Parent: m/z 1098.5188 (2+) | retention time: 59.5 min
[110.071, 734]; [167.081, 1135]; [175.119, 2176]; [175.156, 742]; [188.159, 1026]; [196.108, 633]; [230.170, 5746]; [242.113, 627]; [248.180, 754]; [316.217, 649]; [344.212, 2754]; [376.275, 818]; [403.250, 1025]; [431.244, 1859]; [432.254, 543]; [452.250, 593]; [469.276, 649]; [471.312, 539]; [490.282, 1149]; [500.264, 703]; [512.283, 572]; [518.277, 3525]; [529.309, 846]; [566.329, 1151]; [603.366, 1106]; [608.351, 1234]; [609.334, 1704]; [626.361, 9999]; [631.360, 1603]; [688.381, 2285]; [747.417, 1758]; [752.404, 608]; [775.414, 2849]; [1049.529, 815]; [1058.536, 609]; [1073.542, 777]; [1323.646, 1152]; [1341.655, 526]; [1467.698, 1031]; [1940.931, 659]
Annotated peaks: {"y1 +R": 175.119, "y4 +GSI": 432.254, "y5 +P": 529.309, "y6 +P": 626.361, "b1 +(tmt)-N": 344.212, "b2 +S": 431.244, "b3 +S": 518.277, "b4 +L": 631.360, "b5 +G": 688.381, "b6 +S": 775.414, "b9 +PSN": 1073.542, "y5-NH3": 512.283, "y6-H2O": 608.351, "y6-NH3": 609.334, "y8-H3PO4": 752.404, "y13-H3PO4": 1323.646, "y15-H3PO4": 1467.698, "b3-H2O": 500.264, "a1": 316.217, "a2": 403.250, "a3": 490.282, "a4": 603.366, "a6": 747.417, "parent-H3PO4++": 1049.529, "internal GSP": 242.113, "internal PPGSI": 452.250, "tag ion": 230.170}
Likeliest peptide: (tmt)-NSSLGSPSNLC(cam)GS(ph)PPGSIR
Confidence: 99%
Modifications: a TMT 6/10/11-plex tag on the N-terminus, carbamidomethylation on C11 and phosphorylation on S13 | Calculated mass: 2195.0245 Da | Intensity explained: 83% | Bonds covered: 11 of 18 | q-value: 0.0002 | From protein: RING finger protein unkempt homolog (UNK, Q9C0B0) | Measured neutral mass: 2195.023 Da

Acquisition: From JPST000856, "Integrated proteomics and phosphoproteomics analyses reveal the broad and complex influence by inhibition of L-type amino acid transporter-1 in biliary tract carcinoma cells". Species: Homo sapiens. Conditions of this sample: strain: KKU-100; material: biliary tract cancer cells; extract: IMAC phosphopeptide enrichment. Proteins were digested with trypsin. The measurements were made on Q Exactive.